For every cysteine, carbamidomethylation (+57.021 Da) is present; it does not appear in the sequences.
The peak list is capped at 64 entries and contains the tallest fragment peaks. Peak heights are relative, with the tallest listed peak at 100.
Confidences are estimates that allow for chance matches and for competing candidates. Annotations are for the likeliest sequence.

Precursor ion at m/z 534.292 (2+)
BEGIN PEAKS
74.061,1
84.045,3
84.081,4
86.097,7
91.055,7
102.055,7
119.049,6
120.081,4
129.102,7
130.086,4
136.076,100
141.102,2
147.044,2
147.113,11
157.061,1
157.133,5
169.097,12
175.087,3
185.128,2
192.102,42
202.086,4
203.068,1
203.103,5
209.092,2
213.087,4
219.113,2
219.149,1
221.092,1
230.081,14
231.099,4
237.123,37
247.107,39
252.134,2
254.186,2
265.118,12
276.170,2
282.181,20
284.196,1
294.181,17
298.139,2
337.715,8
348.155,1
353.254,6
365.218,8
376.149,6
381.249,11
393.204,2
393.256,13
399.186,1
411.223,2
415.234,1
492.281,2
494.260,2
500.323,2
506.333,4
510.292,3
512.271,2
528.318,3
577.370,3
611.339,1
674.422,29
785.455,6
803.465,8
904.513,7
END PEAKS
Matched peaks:
imm. T	74.061
imm. E-H2O	84.045
imm. K-NH3	84.081
imm. L/I	86.097
imm. E	102.055
imm. F	120.081
y1-H2O	129.102
y1-NH3	130.086
imm. Y	136.076
int PA-CO	141.102
y1	147.113
int AI-CO	157.133
int PA	169.097
int AI	185.128
int TE-CO	203.103
int TE-H2O	213.087
int TE	231.099
a2	237.123
b2-H2O	247.107
b2	265.118
y2-H2O	276.170
int PAI	282.181
int AIV	284.196
y2	294.181
int EPA	298.139
y6++	337.715
b3-H2O	376.149
int PAIV	381.249
int TEPA	399.186
int EPAI	411.223
y4	506.333
int PAIVF	528.318
y5	577.370
y6	674.422
y7-H2O	785.455
y7	803.465
y8	904.513
Proposed peptide: YTEPAIVFK 0.99
PTMs: none
Explained intensity: 75%
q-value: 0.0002
Protein: DUF4923 domain-containing protein (PBR_0721, D8DW53)
Protein's organism: Segatella baroniae

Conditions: The sample was obtained from Segatella baroniae B14. Sample details: strain: B14; material: cells; medium: M2-B. The protein sample was treated with trypsin for digestion. Acquired on Q Exactive HF with HCD.